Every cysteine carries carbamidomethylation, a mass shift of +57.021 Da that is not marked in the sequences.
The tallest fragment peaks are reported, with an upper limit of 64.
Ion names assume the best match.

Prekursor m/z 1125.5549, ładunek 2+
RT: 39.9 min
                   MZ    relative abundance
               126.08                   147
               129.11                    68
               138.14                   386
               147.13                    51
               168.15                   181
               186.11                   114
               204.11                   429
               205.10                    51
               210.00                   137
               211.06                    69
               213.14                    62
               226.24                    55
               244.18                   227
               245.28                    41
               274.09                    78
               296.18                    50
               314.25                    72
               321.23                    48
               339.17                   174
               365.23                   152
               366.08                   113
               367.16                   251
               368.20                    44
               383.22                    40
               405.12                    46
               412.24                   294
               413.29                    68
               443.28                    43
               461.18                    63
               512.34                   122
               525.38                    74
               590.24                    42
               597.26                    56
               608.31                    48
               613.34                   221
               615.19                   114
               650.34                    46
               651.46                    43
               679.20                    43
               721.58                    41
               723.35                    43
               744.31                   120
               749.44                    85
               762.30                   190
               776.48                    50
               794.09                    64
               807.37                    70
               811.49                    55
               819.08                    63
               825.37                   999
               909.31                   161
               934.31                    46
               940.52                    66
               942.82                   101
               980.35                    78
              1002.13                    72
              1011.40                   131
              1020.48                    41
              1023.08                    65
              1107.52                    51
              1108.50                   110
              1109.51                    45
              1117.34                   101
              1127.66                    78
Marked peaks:
* 147.13 = y_1+ +K
* 244.18 = y_2+ +P
* 412.24 = y_4+ +PA
* 525.38 = y_5+ +L
* 811.49 = y_8+ +QSA
* 615.19 = y_11++ +CWA
* 942.82 = y_18++
* 1011.40 = y_19++ +H
* 367.16 = b_4+
* 650.34 = b_7+ +PGE
* 749.44 = b_8+ +V
* 129.11 = y_1-H2O+
* 226.24 = y_2-H2O+
* 339.17 = a_4+
* 368.20 = b_4+ 13C
* 413.29 = y_4+ 13C
Proposed sequence: GTAHPGEVTATCWAQSALPAPK (fairly confident)
Precursor error: +2.4 ppm | Bonds covered: 10 of 21 | From protein: Transmembrane protein 132A (TMEM132A, Q24JP5)

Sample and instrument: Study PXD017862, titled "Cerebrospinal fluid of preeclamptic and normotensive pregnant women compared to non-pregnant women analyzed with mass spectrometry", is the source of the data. The sample was prepared from Homo sapiens. Experimental condition: material: cerebrospinal fluid; clinical group: non-pregnant. Digestion enzyme: trypsin. MS/MS on Orbitrap Fusion Lumos, fragmentation by HCD. Low-resolution MS/MS; allow 0.5 m/z on fragment masses.